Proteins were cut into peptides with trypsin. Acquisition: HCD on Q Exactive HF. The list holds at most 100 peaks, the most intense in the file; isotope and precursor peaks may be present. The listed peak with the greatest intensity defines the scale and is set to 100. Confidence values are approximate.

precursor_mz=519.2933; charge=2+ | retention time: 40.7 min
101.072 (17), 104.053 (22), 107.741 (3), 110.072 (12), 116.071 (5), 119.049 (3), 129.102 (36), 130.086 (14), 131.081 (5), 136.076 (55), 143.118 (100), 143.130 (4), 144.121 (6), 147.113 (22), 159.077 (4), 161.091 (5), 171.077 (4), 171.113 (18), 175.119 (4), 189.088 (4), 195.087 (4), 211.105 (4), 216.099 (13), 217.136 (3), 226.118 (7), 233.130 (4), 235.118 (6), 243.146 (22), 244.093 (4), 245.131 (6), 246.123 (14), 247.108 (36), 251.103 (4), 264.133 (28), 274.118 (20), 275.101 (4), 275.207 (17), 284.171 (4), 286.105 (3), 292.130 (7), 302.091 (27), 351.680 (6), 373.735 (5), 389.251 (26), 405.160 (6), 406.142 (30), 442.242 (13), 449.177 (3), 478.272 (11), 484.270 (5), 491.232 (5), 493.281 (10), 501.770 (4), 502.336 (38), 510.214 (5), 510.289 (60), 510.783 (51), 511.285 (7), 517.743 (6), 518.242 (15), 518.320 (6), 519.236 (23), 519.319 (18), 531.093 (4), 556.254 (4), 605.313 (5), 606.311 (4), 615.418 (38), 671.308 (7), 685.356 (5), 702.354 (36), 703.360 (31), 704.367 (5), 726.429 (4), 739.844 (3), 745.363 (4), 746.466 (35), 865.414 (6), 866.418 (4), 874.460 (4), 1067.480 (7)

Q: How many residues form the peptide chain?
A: It contains 8 residues.

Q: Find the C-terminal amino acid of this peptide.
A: Lysine, symbol K.

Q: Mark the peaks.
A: 147.113 y(1); 275.207 y(2); 389.251 y(3); 502.336 y(4); 615.418 y(5); 746.466 y(6); 373.735 y(6)^2+; 292.130 b(2); 129.102 y(1)-18; 130.086 y(1)-17; 274.118 b(2)-18; 275.101 b(2)-17; 405.160 b(3)-18; 406.142 b(3)-17; 745.363 b(6)-18; 874.460 b(7)-17; 101.072 a(1); 264.133 a(2); 510.289 precursor-18^2+; 510.783 precursor-17^2+; 217.136 internal-ML-28; 243.146 internal-NK; 245.131 internal-ML; 104.053 imm. M; 136.076 imm. Y; 511.285 precursor-17^2+ 13C

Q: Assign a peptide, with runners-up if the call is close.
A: QYMLINKK [very strong, 99%]

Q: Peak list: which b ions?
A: b2.

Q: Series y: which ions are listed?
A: y1, y2, y3, y4, y5 and y6.

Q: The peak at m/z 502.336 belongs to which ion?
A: For m/z 502.336, the assignment is y(4): the last 4 residues (INKK), charge 1+.